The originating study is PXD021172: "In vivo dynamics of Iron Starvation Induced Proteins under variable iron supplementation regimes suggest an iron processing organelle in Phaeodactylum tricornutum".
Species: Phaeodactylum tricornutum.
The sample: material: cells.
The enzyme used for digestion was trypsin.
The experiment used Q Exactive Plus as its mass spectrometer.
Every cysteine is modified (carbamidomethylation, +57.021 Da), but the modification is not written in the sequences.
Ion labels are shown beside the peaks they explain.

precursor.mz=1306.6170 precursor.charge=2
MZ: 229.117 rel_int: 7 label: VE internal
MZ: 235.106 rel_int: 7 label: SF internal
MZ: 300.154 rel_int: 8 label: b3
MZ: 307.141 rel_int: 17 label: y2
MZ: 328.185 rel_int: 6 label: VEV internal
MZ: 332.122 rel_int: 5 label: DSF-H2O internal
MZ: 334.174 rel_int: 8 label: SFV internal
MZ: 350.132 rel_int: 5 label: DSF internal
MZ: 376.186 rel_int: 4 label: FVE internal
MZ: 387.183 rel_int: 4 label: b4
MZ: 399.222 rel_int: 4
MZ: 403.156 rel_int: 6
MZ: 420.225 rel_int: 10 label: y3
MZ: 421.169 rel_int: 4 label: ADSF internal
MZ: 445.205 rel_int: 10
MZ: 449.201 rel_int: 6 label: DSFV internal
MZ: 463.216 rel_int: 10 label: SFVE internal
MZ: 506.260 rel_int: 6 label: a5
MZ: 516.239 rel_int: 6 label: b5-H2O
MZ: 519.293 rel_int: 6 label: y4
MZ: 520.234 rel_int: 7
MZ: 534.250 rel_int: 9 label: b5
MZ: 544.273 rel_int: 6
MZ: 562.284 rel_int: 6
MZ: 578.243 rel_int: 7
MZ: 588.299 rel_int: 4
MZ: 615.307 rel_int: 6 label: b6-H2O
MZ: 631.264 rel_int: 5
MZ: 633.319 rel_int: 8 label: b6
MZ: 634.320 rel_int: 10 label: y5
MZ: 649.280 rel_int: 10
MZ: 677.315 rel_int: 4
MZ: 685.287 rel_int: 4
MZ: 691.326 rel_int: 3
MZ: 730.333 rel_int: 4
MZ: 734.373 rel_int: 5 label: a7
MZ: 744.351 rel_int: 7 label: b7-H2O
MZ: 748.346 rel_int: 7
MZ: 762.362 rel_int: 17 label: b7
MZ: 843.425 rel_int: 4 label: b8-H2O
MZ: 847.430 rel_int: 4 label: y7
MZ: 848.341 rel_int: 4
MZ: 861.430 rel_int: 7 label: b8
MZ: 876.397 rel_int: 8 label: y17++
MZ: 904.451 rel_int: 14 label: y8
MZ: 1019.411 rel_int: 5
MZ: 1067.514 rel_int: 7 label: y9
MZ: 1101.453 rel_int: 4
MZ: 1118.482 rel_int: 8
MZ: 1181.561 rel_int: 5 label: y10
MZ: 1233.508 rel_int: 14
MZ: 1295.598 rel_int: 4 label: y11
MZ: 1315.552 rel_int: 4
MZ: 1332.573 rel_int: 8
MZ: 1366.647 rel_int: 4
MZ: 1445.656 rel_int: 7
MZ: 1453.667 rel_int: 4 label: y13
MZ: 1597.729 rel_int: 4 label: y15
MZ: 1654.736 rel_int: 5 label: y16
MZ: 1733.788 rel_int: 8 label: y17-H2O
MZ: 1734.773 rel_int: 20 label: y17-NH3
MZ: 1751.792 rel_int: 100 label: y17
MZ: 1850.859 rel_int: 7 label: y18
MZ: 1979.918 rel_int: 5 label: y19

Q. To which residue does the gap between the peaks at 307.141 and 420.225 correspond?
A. The difference is 113.084, which corresponds to leucine or isoleucine (L/I), residue mass 113.084.

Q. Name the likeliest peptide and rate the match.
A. LADSFVEVPGGSSANNYGNVDVICK
Estimated probability: 0.99

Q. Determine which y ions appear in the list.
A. y2, y3, y4, y5, y7, y8, y9, y10, y11, y13, y15, y16, y17, y18 and y19.

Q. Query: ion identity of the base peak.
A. m/z 1751.792 is y17: the last 17 residues (PGGSSANNYGNVDVICK), charge 1+.

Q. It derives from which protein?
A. Acetyl-coa carboxylase (ACC1, B7G7S4), residues 143 to 167.

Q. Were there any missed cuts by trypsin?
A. Missed sites: 0.